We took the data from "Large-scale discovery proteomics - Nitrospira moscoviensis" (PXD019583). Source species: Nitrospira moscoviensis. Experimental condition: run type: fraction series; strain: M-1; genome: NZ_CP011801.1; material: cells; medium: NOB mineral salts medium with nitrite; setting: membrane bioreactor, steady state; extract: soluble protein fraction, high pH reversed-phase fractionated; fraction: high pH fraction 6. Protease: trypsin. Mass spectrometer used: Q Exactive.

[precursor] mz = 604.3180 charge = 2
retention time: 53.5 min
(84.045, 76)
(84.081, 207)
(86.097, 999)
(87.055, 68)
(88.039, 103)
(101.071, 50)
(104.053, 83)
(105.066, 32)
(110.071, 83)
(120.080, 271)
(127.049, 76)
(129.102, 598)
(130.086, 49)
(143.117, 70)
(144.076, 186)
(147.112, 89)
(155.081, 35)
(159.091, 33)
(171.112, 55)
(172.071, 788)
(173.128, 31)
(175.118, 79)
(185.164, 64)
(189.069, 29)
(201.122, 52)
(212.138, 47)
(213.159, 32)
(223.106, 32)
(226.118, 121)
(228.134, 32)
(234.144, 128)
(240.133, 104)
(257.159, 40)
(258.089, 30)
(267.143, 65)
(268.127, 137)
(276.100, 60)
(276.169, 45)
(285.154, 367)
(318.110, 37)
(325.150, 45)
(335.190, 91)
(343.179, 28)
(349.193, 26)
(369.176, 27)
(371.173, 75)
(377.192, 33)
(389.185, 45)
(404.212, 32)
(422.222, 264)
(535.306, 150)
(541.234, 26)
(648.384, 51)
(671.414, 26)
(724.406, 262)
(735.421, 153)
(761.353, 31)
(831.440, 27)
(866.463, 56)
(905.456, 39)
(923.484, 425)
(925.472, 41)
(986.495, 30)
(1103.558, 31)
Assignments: y1 +K 147.112, y2 +S 234.144, y3 +T 335.190, y4 +S 422.222, y5 +L 535.306, y6 +I 648.384, y7 +S 735.421, y8 +M 866.463, y9 +G 923.484, b2 +NG 172.071, b3 +I 285.154, y1-H2O 129.102, y1-NH3 130.086, y4-H2O 404.212, b3-H2O 267.143, b3-NH3 268.127, b4-NH3 325.150, a1 87.055, a2 144.076, a3 257.159, int GI-CO 143.117, int GI 171.112, int SI-CO 173.128, int GM 189.069, int SI 201.122, int GIG 228.134, int GMS-H2O 258.089, int GMS 276.100, int IGMS 389.185, imm K-NH3 84.081, imm L/I 86.097, imm M 104.053
First choice: NGIGMSILSTSK
Confidence: 99%
Chemical formula: C50H90N14O18S
Calculated monoisotopic mass: 1206.6278 Da
Intensity explained: 73%
Organism: Nitrospira moscoviensis
Precursor neutral mass: 1206.621 Da